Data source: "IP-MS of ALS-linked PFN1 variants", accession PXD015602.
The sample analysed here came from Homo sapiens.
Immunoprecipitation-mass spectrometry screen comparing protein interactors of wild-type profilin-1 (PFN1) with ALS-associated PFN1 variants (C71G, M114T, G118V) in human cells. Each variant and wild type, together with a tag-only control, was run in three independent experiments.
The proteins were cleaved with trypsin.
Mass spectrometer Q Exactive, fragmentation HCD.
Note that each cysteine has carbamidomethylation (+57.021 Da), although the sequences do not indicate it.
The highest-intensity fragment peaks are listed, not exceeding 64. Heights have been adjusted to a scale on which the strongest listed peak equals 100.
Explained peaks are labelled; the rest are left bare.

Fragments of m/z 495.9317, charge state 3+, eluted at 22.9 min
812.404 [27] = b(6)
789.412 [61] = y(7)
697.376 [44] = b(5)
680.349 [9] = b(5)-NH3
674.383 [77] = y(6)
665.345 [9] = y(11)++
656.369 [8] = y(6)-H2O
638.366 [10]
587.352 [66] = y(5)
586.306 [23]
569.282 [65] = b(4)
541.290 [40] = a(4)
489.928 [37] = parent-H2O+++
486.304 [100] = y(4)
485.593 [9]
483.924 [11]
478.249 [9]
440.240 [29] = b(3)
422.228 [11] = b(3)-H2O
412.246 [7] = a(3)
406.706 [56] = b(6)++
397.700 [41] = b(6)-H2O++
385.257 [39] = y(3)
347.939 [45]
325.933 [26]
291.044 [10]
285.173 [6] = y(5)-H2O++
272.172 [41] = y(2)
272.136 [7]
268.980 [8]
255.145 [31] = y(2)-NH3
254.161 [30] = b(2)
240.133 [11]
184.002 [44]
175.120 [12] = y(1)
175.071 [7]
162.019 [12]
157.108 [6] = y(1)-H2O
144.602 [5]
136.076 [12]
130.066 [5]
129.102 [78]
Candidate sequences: {"RPWEKN[Deamidated]STTLPR": "confident, 99%"}
Modifications: deamidation on N6 | Chemical formula: C65H104N20O20 | Organism: Homo sapiens | Neutral mass: 1484.773 Da | Order not fixed by the main ion series: none